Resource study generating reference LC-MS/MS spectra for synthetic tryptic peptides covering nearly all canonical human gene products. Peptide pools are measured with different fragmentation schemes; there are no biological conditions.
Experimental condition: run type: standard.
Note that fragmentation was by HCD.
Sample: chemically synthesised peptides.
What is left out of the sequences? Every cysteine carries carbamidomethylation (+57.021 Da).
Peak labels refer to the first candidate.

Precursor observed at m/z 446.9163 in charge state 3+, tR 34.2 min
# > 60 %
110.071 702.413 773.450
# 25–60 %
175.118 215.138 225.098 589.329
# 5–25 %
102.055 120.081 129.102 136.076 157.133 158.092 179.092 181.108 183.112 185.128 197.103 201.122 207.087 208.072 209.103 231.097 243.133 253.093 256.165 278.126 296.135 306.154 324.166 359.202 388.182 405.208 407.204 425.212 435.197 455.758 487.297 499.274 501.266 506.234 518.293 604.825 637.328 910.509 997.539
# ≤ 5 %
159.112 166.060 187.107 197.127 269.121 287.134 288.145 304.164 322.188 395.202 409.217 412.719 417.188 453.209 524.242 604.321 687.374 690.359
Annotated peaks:
| m/z | ion |
|---|---|
| 175.118 | y1 +R |
| 304.164 | y2 +E |
| 405.208 | y3 +T |
| 518.293 | y4 +L |
| 589.329 | y5 +A |
| 702.413 | y6 +L |
| 773.450 | y7 +A |
| 910.509 | y8 +H |
| 455.758 | y8^2 |
| 997.539 | y9 +S |
| 499.274 | y9^2 |
| 243.133 | b2 +IE |
| 637.328 | b6 |
| 158.092 | y1-NH3 |
| 287.134 | y2-NH3 |
| 388.182 | y3-NH3 |
| 501.266 | y4-NH3 |
| 604.321 | y11-H2O^2 |
| 215.138 | a2 |
| 157.133 | int(AL-CO) |
| 159.112 | int(VS-CO) |
| 181.108 | int(HA-CO) |
| 185.128 | int(AL) |
| 187.107 | int(VS) |
| 197.103 | int(SH-CO) |
| 207.087 | int(SH-H2O) |
| 209.103 | int(HA) |
| 225.098 | int(SH) |
| 231.097 | int(TE) |
| 256.165 | int(ALA) |
| 278.126 | int(SHA-H2O) |
| 296.135 | int(SHA) |
| 306.154 | int(VSH-H2O) |
| 322.188 | int(HAL) |
| 324.166 | int(VSH) |
| 395.202 | int(VSHA) |
| 409.217 | int(SHAL) |
| 453.209 | int(EVSH) |
| 102.055 | Imm-E |
| 110.071 | Imm-H |
Peptide call: IEVSHALALTER (secure, 99%)
Modifications: none
Calculated monoisotopic mass: 1337.7303 Da
Bonds covered: 10 of 11
Precursor neutral mass: 1337.727 Da
Order not shown by the fragments: I1-E2